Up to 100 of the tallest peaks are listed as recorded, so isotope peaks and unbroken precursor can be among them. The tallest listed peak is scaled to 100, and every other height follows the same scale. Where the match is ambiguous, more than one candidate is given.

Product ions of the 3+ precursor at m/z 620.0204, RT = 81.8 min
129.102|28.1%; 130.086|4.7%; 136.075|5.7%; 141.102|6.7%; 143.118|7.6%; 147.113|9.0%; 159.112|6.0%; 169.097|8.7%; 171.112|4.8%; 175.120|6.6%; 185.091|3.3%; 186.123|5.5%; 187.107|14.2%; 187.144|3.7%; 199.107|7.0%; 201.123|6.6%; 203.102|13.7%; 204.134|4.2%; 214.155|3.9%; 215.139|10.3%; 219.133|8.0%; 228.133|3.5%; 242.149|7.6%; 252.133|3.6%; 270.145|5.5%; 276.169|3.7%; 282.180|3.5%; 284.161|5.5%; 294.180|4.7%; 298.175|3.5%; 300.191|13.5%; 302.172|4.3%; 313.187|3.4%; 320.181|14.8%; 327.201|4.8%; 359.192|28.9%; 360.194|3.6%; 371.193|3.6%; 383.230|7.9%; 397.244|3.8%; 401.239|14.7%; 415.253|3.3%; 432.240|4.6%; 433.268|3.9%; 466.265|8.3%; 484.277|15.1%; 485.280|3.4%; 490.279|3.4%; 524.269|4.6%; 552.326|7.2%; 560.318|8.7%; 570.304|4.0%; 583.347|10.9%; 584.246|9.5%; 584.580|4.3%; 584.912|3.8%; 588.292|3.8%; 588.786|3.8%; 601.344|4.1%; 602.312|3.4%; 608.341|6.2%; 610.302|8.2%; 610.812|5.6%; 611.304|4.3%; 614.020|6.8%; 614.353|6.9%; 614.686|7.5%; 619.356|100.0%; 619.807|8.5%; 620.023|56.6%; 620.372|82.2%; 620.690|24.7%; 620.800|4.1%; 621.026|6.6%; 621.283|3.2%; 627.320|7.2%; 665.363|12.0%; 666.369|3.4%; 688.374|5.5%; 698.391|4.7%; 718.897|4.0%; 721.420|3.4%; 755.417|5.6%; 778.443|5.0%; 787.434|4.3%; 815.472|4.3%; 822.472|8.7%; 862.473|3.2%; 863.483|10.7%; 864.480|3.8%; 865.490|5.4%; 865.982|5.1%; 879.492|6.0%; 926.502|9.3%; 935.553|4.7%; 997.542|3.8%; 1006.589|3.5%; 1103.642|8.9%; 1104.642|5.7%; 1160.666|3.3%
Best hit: KGQAGQK(+57.02)PALTIGEFKK
ID confidence: 50%
Competing matches: K(+57.02)GQAGQKPALTIGEFKK 5%
Too few site-determining ions to place the modification firmly.
Peak identities for the first candidate:
| m/z | ion |
|---|---|
| 129.102 | y1-18 |
| 130.086 | y1-17 |
| 147.113 | y1 |
| 169.097 | b2-17 |
| 186.123 | b2 |
| 552.326 | y10(2+) |
| 560.318 | b11-18(2+) |
| 570.304 | b6 |
| 608.341 | y5 |
| 614.020 | p-18(3+) |
| 614.353 | p-18(3+) M+1 |
| 614.686 | p-18(3+) M+2 |
| 620.023 | p(3+) |
| 718.897 | b14(2+) |
| 721.420 | y6 |
| 755.417 | b7 |
| 822.472 | y7 |
| 865.490 | y16(2+) |
| 935.553 | y8 |
| 1006.589 | y9 |
| 1103.642 | y10 |
| 1104.642 | y10 M+1 |

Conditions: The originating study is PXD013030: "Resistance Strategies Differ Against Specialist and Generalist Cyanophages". Experimental condition: organism: Synechococcus; treatment: cyanophage infection. Proteins were digested with trypsin. Instrument used: Q Exactive. Fragmentation used: HCD.